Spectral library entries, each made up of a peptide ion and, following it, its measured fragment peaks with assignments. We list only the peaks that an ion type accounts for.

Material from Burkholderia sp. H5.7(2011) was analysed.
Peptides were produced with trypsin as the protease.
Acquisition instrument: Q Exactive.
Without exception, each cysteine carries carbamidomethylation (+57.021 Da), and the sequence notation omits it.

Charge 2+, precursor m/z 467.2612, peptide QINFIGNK
84.0446, 29.1 Imm-Q-NH3; 84.0811, 46.3 Imm-K-NH3;
86.0968, 94.0 Imm-L/I; 87.0557, 30.4 Imm-N;
101.0713, 23.9 a1; 120.0807, 28.5 Imm-F;
129.1020, 97.4 y1-H2O; 130.0862, 18.6 y1-NH3;
147.1126, 47.5 y1; 214.1541, 55.9 a2;
224.1394, 16.5 b2-H2O; 225.1234, 20.3 b2-NH3;
234.1244, 18.0 internal NF-CO; 242.1487, 7.2 b2;
244.1283, 7.8 y2-NH3; 261.1547, 26.3 y2;
262.1180, 14.1 internal NF; 301.1517, 4.9 y3-NH3;
318.1764, 100.0 y3; 338.1815, 17.3 b3-H2O;
339.1654, 66.9 b3-NH3; 375.2027, 13.3 internal INF;
431.2611, 64.9 y4; 458.2538, 62.6 parent-H2O(2+);
485.2471, 28.9 b4-H2O; 578.3294, 26.9 y5;
598.3349, 5.3 b5-H2O; 655.3519, 5.1 b6-H2O;
675.3455, 14.6 y6-NH3; 692.3713, 47.5 y6;
770.3769, 4.3 b7-NH3
Confidence in the match: 0.99

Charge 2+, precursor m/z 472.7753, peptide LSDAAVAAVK
72.0815, 61.6 Imm-V; 84.0814, 15.1 Imm-K-NH3;
86.0971, 100.0 Imm-L/I; 129.1025, 23.3 y1-H2O;
130.0865, 5.8 y1-NH3; 147.1131, 12.5 y1;
173.1286, 14.4 a2; 183.1128, 4.8 b2-H2O;
201.1231, 10.4 b2; 258.1086, 3.4 internal DAA;
317.2191, 8.1 y3; 388.2562, 6.5 y4;
487.3237, 5.3 y5; 558.3606, 6.1 y6;
629.3986, 8.0 y7; 744.4265, 13.4 y8;
831.4559, 18.3 y9
Confidence in the match: 0.98

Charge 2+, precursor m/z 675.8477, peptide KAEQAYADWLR
101.0719, 8.8 Imm-Q; 101.1081, 17.3 a1;
102.0552, 6.2 Imm-E; 136.0759, 20.7 Imm-Y;
158.0928, 6.6 y1-NH3; 159.0919, 13.6 Imm-W;
173.0920, 6.2 internal AE-CO; 175.1194, 57.8 y1;
182.1292, 12.7 b2-H2O; 183.1129, 14.6 b2-NH3;
200.1034, 5.5 internal QA; 200.1396, 25.2 b2;
201.0873, 10.2 internal AE; 240.0984, 10.6 internal EQ-H2O;
258.1108, 9.2 internal EQ; 271.1756, 9.1 y2-NH3;
288.2032, 8.0 y2; 311.1349, 9.8 internal AEQ-H2O;
311.1721, 25.7 b3-H2O; 312.1571, 5.7 b3-NH3;
329.1448, 11.2 internal AEQ; 329.1826, 22.7 b3;
400.1829, 5.5 internal AEQA; 440.2148, 15.3 b4-NH3;
457.2454, 9.5 b4; 474.2830, 100.0 y3;
511.2528, 9.3 b5-NH3; 528.2782, 12.3 b5;
589.3114, 22.7 y4; 660.3492, 41.0 y5;
663.3439, 5.4 a6; 667.3287, 34.4 parent-NH3(2+);
691.3436, 7.3 b6; 823.4116, 84.2 y6;
877.4060, 26.9 b8; 894.4488, 95.6 y7;
1004.4917, 6.4 y8-H2O; 1005.4836, 20.4 y8-NH3;
1022.5063, 61.0 y8; 1063.4884, 5.9 b9;
1133.5406, 9.9 y9-H2O; 1151.5513, 74.3 y9;
1205.5690, 5.4 y10-NH3; 1222.5873, 90.1 y10
Confidence in the match: 0.99

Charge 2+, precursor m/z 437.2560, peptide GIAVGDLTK
72.0813, 6.0 Imm-V; 84.0810, 2.1 Imm-K-NH3;
86.0968, 18.7 Imm-L/I; 129.1019, 3.3 y1-H2O;
130.0859, 1.2 y1-NH3; 143.1177, 100.0 a2;
147.1127, 4.3 y1; 171.1125, 34.3 b2;
197.1285, 1.7 internal LT-H2O; 215.1379, 1.1 internal LT;
230.1496, 1.8 y2-H2O; 242.1493, 12.0 b3;
248.1600, 9.6 y2; 272.1233, 1.9 internal VGD;
286.1405, 2.3 internal GDL; 343.1609, 4.3 internal AVGD;
361.2427, 7.3 y3; 385.2057, 1.2 internal VGDL;
387.1848, 2.6 internal GDLT; 428.2506, 3.8 parent-H2O(2+);
476.2721, 2.2 y4; 515.2831, 1.3 y5-H2O;
533.2921, 24.5 y5; 632.3599, 13.9 y6;
685.3858, 1.6 y7-H2O; 703.3973, 35.1 y7
Confidence in the match: 0.99